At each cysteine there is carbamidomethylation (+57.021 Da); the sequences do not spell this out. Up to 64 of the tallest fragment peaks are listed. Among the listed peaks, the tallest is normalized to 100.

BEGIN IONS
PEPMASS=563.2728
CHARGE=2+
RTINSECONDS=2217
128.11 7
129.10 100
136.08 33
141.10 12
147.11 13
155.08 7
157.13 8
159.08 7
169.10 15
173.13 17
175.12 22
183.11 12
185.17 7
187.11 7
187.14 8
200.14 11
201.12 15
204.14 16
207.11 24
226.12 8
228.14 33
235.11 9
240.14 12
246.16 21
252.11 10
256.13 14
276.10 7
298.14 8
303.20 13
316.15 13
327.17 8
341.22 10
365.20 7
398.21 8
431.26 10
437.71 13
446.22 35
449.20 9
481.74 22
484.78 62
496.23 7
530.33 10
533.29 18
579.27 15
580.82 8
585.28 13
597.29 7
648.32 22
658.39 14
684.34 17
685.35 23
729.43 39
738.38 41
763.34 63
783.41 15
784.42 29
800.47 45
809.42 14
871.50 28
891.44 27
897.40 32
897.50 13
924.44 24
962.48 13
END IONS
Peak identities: 175.12 = y1 +R, 533.29 = y4 +MNI, 648.32 = y5 +D, 763.34 = y6 +D, 891.44 = y7 +K, 446.22 = y7 2+, 962.48 = y8 +A, 481.74 = y8 2+, 235.11 = b2 +YA, 316.15 = y5-NH3 2+, 437.71 = y7-NH3 2+, 207.11 = a2, 136.08 = imm(Y)
Interpretation: YAKDDMNIR
Reliability: very high, 99%
Chemical formula: C47H76N14O16S
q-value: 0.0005
Source protein: Corepressor interacting with RBPJ 1 (CIR1, Q86X95)
Protein's organism: Homo sapiens
Measured neutral mass: 1124.531 Da

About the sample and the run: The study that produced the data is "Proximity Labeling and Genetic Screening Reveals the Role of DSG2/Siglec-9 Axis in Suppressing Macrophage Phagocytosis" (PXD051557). organism=Homo sapiens. Experimental condition: strain: A375 melanoma cell line; material: cells; extract: streptavidin enrichment of biotinylated proteins. Enzyme used for proteolysis: trypsin. Mass spectrometer: Q Exactive. Fragmentation method: HCD.